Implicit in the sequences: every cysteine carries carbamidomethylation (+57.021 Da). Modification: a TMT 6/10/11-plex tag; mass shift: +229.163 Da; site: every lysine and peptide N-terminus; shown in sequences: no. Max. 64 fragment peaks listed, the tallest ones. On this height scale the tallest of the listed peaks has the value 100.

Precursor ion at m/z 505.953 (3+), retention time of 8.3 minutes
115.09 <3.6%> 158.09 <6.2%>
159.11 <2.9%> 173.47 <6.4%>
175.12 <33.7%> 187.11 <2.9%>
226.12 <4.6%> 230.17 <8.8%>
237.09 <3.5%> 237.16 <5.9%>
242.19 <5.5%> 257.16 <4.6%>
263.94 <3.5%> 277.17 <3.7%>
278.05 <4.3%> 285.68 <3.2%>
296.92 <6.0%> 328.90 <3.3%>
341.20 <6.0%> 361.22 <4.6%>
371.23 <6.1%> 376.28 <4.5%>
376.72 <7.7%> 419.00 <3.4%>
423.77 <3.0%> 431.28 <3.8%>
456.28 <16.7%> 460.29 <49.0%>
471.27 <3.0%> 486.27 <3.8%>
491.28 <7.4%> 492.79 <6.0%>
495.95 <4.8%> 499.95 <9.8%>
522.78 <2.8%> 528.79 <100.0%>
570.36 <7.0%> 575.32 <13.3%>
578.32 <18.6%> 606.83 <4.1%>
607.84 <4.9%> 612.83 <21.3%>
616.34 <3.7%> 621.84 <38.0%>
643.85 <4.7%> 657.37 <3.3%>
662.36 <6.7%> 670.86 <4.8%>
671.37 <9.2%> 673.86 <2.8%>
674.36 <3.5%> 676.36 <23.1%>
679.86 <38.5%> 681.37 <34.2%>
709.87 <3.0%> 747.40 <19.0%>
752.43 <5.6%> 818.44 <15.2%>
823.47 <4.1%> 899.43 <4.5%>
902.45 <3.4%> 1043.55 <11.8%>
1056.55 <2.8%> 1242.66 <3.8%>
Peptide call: SRPQAATDVSVR, 0.99
Modified residues: only the fixed ones
Monoisotopic mass: 1514.8368 Da
Taxon: Chlamydomonas reinhardtii
Observed mass: 1514.837 Da
Residues the ladder does not order: S1-R2
Matched peaks:
115.09 <3.6%> [unassigned] 158.09 <6.2%> [y1-NH3]
159.11 <2.9%> [internal-VS-CO] 173.47 <6.4%> [unassigned]
175.12 <33.7%> [y1] 187.11 <2.9%> [internal-VS]
226.12 <4.6%> [internal-PQ] 230.17 <8.8%> [whole tag]
237.09 <3.5%> [unassigned] 237.16 <5.9%> [b2 2+]
242.19 <5.5%> [unassigned] 257.16 <4.6%> [y2-NH3]
263.94 <3.5%> [unassigned] 277.17 <3.7%> [b3-NH3 2+]
278.05 <4.3%> [unassigned] 285.68 <3.2%> [b3 2+]
296.92 <6.0%> [unassigned] 328.90 <3.3%> [unassigned]
341.20 <6.0%> [b4-NH3 2+] 361.22 <4.6%> [y3]
371.23 <6.1%> [unassigned] 376.28 <4.5%> [unassigned]
376.72 <7.7%> [b5-NH3 2+] 419.00 <3.4%> [unassigned]
423.77 <3.0%> [unassigned] 431.28 <3.8%> [unassigned]
456.28 <16.7%> [b2-NH3] 460.29 <49.0%> [y4]
471.27 <3.0%> [b7 2+] 486.27 <3.8%> [unassigned]
491.28 <7.4%> [unassigned] 492.79 <6.0%> [unassigned]
495.95 <4.8%> [unassigned] 499.95 <9.8%> [precursor-H2O 3+]
522.78 <2.8%> [unassigned] 528.79 <100.0%> [b8 2+]
570.36 <7.0%> [b3] 575.32 <13.3%> [y5]
578.32 <18.6%> [b9 2+] 606.83 <4.1%> [unassigned]
607.84 <4.9%> [unassigned] 612.83 <21.3%> [b10-H2O 2+]
616.34 <3.7%> [unassigned] 621.84 <38.0%> [b10 2+]
643.85 <4.7%> [unassigned] 657.37 <3.3%> [unassigned]
662.36 <6.7%> [b11-H2O 2+] 670.86 <4.8%> [unassigned]
671.37 <9.2%> [b11 2+] 673.86 <2.8%> [unassigned]
674.36 <3.5%> [unassigned] 676.36 <23.1%> [y6]
679.86 <38.5%> [unassigned] 681.37 <34.2%> [unassigned]
709.87 <3.0%> [unassigned] 747.40 <19.0%> [y7]
752.43 <5.6%> [b5-NH3] 818.44 <15.2%> [y8]
823.47 <4.1%> [b6-NH3] 899.43 <4.5%> [unassigned]
902.45 <3.4%> [unassigned] 1043.55 <11.8%> [y10]
1056.55 <2.8%> [unassigned] 1242.66 <3.8%> [b10]

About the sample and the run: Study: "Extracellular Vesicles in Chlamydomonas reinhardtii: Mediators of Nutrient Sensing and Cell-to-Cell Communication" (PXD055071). organism=Chlamydomonas reinhardtii. Conditions of this sample: material: extracellular vesicles from culture medium. Proteins were cut into peptides with trypsin. The instrument in this experiment was Orbitrap Fusion; ions were fragmented by HCD.